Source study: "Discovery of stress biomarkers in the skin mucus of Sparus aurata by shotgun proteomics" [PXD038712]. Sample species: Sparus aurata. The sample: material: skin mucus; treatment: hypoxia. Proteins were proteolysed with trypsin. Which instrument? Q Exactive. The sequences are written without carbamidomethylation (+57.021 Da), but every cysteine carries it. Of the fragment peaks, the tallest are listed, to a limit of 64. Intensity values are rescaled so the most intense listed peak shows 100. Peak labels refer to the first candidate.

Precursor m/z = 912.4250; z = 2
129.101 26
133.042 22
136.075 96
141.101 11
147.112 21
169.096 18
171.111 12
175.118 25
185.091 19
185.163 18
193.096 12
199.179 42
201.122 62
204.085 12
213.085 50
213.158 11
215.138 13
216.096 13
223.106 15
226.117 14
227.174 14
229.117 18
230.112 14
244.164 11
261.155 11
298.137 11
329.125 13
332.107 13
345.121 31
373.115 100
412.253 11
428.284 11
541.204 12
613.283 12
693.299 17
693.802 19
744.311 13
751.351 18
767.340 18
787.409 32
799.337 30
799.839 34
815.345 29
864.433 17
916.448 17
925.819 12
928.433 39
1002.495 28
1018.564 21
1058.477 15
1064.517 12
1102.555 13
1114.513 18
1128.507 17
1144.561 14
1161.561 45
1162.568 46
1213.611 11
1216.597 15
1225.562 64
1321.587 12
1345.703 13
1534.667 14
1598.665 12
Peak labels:
133.042: immonium C(cam)
136.075: immonium Y
175.118: y1
199.179: a2
227.174: b2
298.137: internal PAE
329.125: internal CPA
373.115: internal PDC
541.204: internal PDCPA
693.299: y11++
693.802: y11++ M+1
744.311: y5
751.351: y6-CH4SO
767.340: y13-CH4SO++
799.337: y13++
799.839: y13++ M+1
815.345: y6
864.433: y7-CH4SO
928.433: y7
1064.517: y9-CH4SO
1128.507: y9
1161.561: y10-CH4SO
1162.568: y10-CH4SO M+1
1225.562: y10
1321.587: y11-CH4SO
Peptide call: LIPDCPAELAMM[+15.9949]YQR, probability 0.55; LIPDCPAELAM[+15.9949]MYQR, probability 0.40